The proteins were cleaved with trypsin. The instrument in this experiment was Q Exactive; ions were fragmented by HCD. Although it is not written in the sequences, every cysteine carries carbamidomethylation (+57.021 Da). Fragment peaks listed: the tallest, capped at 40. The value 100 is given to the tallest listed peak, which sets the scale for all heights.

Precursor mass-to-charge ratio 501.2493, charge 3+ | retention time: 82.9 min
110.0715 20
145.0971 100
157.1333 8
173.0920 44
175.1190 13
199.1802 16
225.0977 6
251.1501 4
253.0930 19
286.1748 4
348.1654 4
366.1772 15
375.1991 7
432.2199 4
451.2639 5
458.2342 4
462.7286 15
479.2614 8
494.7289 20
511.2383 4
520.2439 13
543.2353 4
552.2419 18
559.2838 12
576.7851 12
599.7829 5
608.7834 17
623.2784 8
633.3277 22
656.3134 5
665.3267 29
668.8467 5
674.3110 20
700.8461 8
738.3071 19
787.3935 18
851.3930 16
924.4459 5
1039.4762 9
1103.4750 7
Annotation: 175.1190 (y1 +R) | 375.1991 (y3 +AE) | 623.2784 (y5 +TM(+15.99)) | 738.3071 (y6 +D) | 851.3930 (y7 +L) | 494.7289 (y8^2 +H) | 608.7834 (y10^2 +VT(+27.99)) | 665.3267 (y11^2 +L) | 700.8461 (y12^2 +A) | 173.0920 (b2 +TA) | 286.1748 (b3 +L) | 458.2342 (y4-CH4SO) | 559.2838 (y5-CH4SO) | 674.3110 (y6-CH4SO) | 787.3935 (y7-CH4SO) | 462.7286 (y8-CH4SO^2) | 576.7851 (y10-CH4SO^2) | 668.8467 (y12-CH4SO^2) | 633.3277 (b6-H2O) | 145.0971 (a2) | 251.1501 (internal HL) | 348.1654 (internal VT(+27.99)H-H2O) | 366.1772 (internal VT(+27.99)H) | 479.2614 (internal LVT(+27.99)H) | 110.0715 (H immonium)
Possible peptides: {"TALVT(+27.99)HLDTM(+15.99)AER": "90%"}
Mass error: +1.2 ppm | Matched intensity: 77% | Backbone bonds with an ion: 9 of 12 | Residues the ladder does not order: V4-T5, T9-M10, A11-E12